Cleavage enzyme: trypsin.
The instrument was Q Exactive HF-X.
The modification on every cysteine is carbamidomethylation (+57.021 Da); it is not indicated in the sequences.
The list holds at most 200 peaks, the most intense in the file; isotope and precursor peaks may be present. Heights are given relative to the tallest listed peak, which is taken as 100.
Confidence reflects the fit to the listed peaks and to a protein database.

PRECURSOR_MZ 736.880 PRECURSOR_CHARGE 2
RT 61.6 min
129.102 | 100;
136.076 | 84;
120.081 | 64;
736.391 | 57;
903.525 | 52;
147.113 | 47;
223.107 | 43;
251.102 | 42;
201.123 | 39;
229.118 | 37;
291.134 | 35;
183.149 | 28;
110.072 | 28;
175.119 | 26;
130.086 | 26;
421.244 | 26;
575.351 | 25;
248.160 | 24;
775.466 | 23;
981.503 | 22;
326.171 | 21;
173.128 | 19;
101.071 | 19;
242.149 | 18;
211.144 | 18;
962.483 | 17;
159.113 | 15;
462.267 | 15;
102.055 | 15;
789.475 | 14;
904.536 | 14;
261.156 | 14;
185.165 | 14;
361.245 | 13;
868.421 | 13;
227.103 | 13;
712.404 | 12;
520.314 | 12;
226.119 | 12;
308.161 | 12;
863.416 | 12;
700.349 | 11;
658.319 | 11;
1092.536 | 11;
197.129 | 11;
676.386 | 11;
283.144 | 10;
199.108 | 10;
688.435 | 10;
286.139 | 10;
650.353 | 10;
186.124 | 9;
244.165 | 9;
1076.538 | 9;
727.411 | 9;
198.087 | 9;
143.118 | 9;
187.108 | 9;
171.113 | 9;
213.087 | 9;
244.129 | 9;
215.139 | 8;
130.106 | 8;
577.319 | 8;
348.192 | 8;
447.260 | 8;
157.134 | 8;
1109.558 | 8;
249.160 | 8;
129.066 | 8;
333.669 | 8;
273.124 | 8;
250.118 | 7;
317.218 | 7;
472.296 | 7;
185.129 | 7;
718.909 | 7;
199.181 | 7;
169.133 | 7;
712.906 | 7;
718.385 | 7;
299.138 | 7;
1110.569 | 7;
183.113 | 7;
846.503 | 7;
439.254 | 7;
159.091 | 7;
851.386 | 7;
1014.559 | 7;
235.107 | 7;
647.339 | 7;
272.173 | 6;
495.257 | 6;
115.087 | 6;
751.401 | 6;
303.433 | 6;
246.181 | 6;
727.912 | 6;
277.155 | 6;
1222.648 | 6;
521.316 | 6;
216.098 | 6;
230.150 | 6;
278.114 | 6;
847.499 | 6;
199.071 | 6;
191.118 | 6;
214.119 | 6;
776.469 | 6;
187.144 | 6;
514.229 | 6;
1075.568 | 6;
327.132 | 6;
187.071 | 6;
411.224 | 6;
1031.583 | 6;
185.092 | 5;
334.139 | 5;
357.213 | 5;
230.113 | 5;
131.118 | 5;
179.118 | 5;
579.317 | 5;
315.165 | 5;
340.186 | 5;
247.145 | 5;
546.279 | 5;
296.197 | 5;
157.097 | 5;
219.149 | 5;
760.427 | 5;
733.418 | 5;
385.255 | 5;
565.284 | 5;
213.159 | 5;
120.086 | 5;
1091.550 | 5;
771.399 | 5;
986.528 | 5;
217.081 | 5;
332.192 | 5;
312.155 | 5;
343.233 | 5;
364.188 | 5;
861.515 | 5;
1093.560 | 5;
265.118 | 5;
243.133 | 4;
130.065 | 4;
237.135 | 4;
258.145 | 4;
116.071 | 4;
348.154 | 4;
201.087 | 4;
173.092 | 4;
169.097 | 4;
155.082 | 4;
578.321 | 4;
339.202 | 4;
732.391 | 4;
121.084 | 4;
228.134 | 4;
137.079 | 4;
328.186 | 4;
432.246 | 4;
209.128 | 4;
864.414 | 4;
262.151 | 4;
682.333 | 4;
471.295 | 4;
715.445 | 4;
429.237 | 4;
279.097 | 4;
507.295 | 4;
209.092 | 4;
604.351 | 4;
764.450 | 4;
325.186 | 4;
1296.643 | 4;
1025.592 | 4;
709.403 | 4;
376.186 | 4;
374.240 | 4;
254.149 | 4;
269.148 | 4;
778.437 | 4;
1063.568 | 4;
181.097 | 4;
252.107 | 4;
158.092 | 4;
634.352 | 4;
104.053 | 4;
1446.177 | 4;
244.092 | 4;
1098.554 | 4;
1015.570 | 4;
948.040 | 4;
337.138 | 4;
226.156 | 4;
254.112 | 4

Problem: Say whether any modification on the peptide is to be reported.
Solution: Yes, namely dioxidation on W6.

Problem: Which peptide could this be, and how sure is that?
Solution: SYIQLW(diox)AFDAVK
Match confidence: 90%
Other contenders: none found

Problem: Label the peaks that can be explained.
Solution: 101.07: immonium Q, 120.08: immonium F, 121.08: immonium F isotope, 129.10: y1-H2O+, 130.09: y1-NH3+, 130.11: y1-H2O+ isotope, 136.08: immonium Y, 137.08: immonium Y isotope, 147.11: y1+, 159.09: immonium W, 223.11: a2+, 246.18: y2+, 251.10: b2+, 252.11: b2+ isotope, 286.14: int DAV, 317.22: y3+, 334.14: int AFD, 364.19: b3+, 432.25: y4+, 546.28: y9-H2O++, 579.32: y5+, 650.35: y6+, 851.39: y7-NH3+, 868.42: y7+, 981.50: y8+, 1091.55: y9-H2O+, 1092.54: y9-NH3+, 1109.56: y9+, 1110.57: y9+ isotope, 1222.65: y10+

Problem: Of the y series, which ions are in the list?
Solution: y1, y2, y3, y4, y5, y6, y7, y8, y9 and y10.